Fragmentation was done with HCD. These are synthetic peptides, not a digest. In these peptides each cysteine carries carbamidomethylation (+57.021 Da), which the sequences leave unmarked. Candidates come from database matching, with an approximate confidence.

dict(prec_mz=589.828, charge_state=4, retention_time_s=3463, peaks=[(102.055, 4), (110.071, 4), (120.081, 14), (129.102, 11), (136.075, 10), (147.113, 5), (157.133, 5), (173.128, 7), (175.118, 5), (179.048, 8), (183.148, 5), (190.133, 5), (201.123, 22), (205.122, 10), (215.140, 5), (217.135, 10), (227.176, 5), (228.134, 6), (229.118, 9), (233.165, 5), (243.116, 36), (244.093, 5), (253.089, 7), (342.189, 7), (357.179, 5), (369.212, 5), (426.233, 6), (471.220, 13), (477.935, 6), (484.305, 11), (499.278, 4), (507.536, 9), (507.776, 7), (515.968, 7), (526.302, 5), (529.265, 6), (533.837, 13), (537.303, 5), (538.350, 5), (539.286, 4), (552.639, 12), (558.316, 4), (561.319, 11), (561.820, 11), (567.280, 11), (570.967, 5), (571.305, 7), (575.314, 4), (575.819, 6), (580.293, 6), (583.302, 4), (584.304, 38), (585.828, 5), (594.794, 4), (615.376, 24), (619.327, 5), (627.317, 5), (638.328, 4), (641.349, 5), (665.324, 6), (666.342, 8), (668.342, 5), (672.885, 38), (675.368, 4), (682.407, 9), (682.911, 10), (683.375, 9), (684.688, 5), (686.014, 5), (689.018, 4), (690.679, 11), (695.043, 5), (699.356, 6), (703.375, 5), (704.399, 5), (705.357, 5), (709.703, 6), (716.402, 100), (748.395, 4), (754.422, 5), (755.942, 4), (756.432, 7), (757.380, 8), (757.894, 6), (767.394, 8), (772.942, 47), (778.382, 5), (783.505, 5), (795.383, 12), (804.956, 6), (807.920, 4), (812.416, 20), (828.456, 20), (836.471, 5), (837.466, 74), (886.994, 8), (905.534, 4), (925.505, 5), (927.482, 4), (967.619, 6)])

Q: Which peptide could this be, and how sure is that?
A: LNENLVELSDYVSTLKHLLR (firm)

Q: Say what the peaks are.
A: y12++ (716.402), y14++ (837.466), y13++ (772.942), b5 (584.304), y11++ (672.885), y10++ (615.376), LS internal (201.123), b7 (812.416), y14-H2O++ (828.456), y9++ (533.837), b4 (471.220), b7-NH3 (795.383), y8++ (484.305), b5-NH3 (567.280), imm(Y) (136.075), b6 (683.375), VE internal (229.118), b6-NH3 (666.342), y15++ (886.994), LS-CO internal (173.128), b2 (228.134), y12+++ (477.935), y8 (967.619), y1 (175.118), TL internal (215.140), y4 (538.350), b3 (357.179), LL internal (227.176), NE internal (244.093), b8 (925.505), imm(E) (102.055), imm(H) (110.071), y19+++ (748.395)